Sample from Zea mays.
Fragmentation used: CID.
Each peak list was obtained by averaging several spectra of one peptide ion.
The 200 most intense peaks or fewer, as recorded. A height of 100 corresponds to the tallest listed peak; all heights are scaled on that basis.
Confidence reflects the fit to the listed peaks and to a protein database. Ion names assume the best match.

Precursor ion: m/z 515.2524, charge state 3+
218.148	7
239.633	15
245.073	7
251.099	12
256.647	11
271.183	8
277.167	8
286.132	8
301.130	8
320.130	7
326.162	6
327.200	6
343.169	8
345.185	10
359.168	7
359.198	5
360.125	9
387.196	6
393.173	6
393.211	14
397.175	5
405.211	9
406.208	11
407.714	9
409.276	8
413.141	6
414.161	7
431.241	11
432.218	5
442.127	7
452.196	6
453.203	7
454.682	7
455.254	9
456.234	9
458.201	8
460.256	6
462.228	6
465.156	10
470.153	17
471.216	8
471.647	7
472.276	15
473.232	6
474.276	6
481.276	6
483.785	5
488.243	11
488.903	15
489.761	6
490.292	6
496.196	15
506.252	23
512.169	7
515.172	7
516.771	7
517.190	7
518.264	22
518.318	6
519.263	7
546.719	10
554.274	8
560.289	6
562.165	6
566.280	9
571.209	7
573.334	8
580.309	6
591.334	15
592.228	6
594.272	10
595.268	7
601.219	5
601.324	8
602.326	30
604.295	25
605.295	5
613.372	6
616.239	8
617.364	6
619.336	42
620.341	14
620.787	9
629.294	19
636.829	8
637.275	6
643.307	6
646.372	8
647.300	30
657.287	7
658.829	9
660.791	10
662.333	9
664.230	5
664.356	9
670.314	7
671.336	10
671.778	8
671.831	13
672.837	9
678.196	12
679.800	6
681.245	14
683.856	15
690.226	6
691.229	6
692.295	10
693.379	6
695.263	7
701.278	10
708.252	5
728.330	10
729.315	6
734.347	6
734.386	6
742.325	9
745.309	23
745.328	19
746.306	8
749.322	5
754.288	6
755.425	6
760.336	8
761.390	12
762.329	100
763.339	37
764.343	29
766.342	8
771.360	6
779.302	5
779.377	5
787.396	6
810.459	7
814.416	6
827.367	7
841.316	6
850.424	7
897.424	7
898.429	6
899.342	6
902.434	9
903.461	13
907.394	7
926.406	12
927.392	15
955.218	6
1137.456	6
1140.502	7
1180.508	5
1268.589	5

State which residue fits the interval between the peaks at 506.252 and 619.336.
A residue mass of 113.084, that of leucine or isoleucine (L/I), matches the observed gap of 113.084.

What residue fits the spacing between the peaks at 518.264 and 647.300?
The spacing of 129.036 matches glutamate (E), whose residue mass is 129.043.

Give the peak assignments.
218.148 (y2) | 518.264 (y4) | 647.300 (y5) | 762.329 (y6) | 405.211 (b3) | 506.252 (b4) | 619.336 (b5) | 897.424 (b7) | 1140.502 (b9) | 629.294 (y5-H2O) | 745.309 (y6-NH3) | 907.394 (y7-H2O) | 454.682 (y7-NH3++) | 387.196 (b3-H2O) | 488.243 (b4-H2O) | 601.324 (b5-H2O) | 591.334 (a5) | 472.276 (internal-KETL) | 519.263 (y4 13C) | 620.341 (b5 13C) | 746.306 (y6-NH3 13C) | 763.339 (y6 13C) | 764.343 (y6 13C2) | 898.429 (b7 13C)

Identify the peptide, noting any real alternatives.
  FKETLYDENWAK, probability 99%

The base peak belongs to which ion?
At m/z 762.329 the ion is y6, which denotes the last 6 residues (DENWAK), charge 1+.

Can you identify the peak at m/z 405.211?
mz=405.211; ion=b3; description=the first 3 residues (FKE), charge 1+

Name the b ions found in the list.
b3, b4, b5, b7 and b9.